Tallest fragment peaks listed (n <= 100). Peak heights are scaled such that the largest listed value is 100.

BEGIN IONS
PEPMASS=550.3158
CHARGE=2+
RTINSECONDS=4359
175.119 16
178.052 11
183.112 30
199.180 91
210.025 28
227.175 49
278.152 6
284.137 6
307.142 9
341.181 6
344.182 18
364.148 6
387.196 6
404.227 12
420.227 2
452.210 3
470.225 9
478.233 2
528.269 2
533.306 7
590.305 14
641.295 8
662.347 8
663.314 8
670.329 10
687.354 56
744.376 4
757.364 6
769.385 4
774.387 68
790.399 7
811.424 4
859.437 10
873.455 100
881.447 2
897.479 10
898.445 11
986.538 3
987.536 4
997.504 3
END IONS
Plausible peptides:
* LIVSPWTQR (99%)
Modified residues: none; Mass error: -1.4 ppm; Precursor neutral mass: 1098.617 Da
Fragment assignments:
- y1+, 175.119
- y3+, 404.227
- y4+, 590.305
- y5+, 687.354
- y5++, 344.182
- y6+, 774.387
- y7+, 873.455
- y8+, 986.538
- b2+, 227.175
- y3-NH3+, 387.196
- y5-NH3+, 670.329
- y6-NH3+, 757.364
- a2+, 199.180
- int. PW, 284.137
- y8+ 13C, 987.536

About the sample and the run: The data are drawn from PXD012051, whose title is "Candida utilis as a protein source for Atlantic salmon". The material is from Salmo salar. Atlantic salmon were fed a fishmeal control diet or diets with soybean meal and/or Candida utilis yeast to study distal intestine responses and plasma proteome changes. Plasma from four fish per diet (fishmeal, soybean meal, soybean meal plus 200 g/kg C. utilis, fishmeal plus 200 g/kg C. utilis) was sampled after 30 days of feeding and analysed by label-free proteomics. Conditions of this sample: material: blood plasma. The sample was digested using trypsin. Data were collected on Q Exactive.